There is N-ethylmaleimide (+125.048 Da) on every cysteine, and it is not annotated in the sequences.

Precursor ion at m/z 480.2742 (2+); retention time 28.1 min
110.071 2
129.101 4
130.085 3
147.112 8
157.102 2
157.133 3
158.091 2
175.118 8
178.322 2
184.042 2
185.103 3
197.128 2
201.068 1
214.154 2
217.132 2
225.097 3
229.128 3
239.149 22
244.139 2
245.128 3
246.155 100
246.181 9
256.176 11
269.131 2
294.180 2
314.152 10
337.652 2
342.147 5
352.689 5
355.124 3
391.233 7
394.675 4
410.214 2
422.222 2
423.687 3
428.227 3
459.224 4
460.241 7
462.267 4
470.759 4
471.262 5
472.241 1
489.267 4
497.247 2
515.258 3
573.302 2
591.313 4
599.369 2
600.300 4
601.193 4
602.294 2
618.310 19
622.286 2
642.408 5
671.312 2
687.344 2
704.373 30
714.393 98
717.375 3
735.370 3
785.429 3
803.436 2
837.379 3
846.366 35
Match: VRPFVDAR
Match probability: 80%
Also possible: none of these 20%
Observed mass: 958.534 Da
Peak annotations:
110.071 2 ?
129.101 4 ?
130.085 3 ?
147.112 8 ?
157.102 2 ?
157.133 3 ?
158.091 2 y1-NH3
175.118 8 y1
178.322 2 ?
184.042 2 ?
185.103 3 ?
197.128 2 ?
201.068 1 ?
214.154 2 ?
217.132 2 int. PF-CO
225.097 3 ?
229.128 3 y2-NH3
239.149 22 b2-NH3
244.139 2 ?
245.128 3 int. PF
246.155 100 y2
246.181 9 ?
256.176 11 b2
269.131 2 ?
294.180 2 ?
314.152 10 ?
337.652 2 ?
342.147 5 ?
352.689 5 y6²⁺
355.124 3 ?
391.233 7 ?
394.675 4 ?
410.214 2 ?
422.222 2 y7-NH3²⁺
423.687 3 ?
428.227 3 ?
459.224 4 int. PFVD
460.241 7 ?
462.267 4 ?
470.759 4 ?
471.262 5 precursor-H2O²⁺
472.241 1 ?
489.267 4 ?
497.247 2 ?
515.258 3 ?
573.302 2 ?
591.313 4 ?
599.369 2 b5
600.300 4 ?
601.193 4 ?
602.294 2 ?
618.310 19 ?
622.286 2 ?
642.408 5 ?
671.312 2 ?
687.344 2 y6-NH3
704.373 30 y6
714.393 98 b6
717.375 3 ?
735.370 3 ?
785.429 3 b7
803.436 2 ?
837.379 3 ?
846.366 35 ?

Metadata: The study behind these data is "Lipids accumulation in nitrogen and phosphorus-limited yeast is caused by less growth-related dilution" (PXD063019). Organisms in this study: Yarrowia lipolytica and Rhodotorula toruloides. Conditions of this sample: strain: IFO0880; material: cells; method: label-free data-dependent acquisition, Orbitrap Fusion Lumos. Enzymatic digestion was performed using trypsin. Fragmentation by HCD.